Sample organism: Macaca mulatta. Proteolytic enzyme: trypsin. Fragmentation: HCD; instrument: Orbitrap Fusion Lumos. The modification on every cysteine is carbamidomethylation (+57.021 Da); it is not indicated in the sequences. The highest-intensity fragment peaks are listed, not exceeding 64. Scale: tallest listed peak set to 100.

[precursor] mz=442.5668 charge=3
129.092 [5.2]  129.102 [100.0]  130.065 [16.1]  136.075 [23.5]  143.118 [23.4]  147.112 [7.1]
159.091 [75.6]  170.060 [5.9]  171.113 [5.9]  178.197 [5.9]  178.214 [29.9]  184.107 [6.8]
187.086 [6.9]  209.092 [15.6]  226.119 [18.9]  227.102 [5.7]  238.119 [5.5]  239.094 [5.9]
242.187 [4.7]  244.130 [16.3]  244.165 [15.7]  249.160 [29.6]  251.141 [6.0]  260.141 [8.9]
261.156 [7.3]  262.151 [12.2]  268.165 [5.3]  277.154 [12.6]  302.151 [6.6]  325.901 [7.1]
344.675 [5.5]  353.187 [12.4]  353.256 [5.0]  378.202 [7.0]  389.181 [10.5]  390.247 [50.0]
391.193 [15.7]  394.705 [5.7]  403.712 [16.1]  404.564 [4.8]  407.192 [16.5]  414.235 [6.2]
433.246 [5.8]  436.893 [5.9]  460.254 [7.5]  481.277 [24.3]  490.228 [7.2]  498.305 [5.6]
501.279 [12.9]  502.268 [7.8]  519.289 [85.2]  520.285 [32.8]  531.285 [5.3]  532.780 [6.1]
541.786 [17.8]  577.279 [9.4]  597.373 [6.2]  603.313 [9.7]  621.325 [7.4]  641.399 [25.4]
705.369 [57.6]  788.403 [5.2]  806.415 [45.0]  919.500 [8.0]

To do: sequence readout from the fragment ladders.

For the precursor at m/z 442.5668 in charge state 3+, the neutral mass is 1324.679 Da.

y series (read from the C-terminus; start 19.018, water plus a proton):
y1 147.112: +128.094 = K
y3 390.247: +243.135 = a gap consistent with D + K, or R + S
y4 519.289: +129.042 = E
y5 705.369: +186.080 = W
y6 806.415: +101.046 = T
y7 919.500: +113.085 = L/I
Last y ion to MH+: 406.19 = an unread stretch

b series, read from the N-terminus, starting from a proton (1.007):
b2 244.130: +243.123 = a gap consistent with D + K, or R + S
b3 407.192: +163.062 = Y
b5 621.325: +214.133 = a gap consistent with L/I + T

Together the steps give [gap 243.123]YLTWE[gap 243.135]K, with each open stretch written as its mass. I and L are not distinguished.

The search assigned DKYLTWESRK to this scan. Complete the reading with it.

243.123 = DK (calculated 243.122)
243.135 = SR (calculated 243.133)
The peptide's calculated mass is 1324.678 Da.

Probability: 99%
Identified fragments: 129.102 y1-H2O, 136.075 Imm-Y, 147.112 y1, 159.091 Imm-W, 226.119 b2-H2O, 227.102 b2-NH3, 244.130 b2, 249.160 YL-CO internal, 251.141 y4-H2O 2+, 277.154 YL internal, 344.675 y5-NH3 2+, 353.187 y5 2+, 378.202 YLT internal, 389.181 b3-H2O, 390.247 y3, 394.705 y6-H2O 2+, 403.712 y6 2+, 407.192 b3, 436.893 prec-NH3 3+, 460.254 y7 2+, 501.279 y4-H2O, 502.268 b4-H2O, 519.289 y4, 532.780 y8-H2O 2+, 541.786 y8 2+, 603.313 b5-H2O, 621.325 b5, 705.369 y5, 788.403 y6-H2O, 806.415 y6, 919.500 y7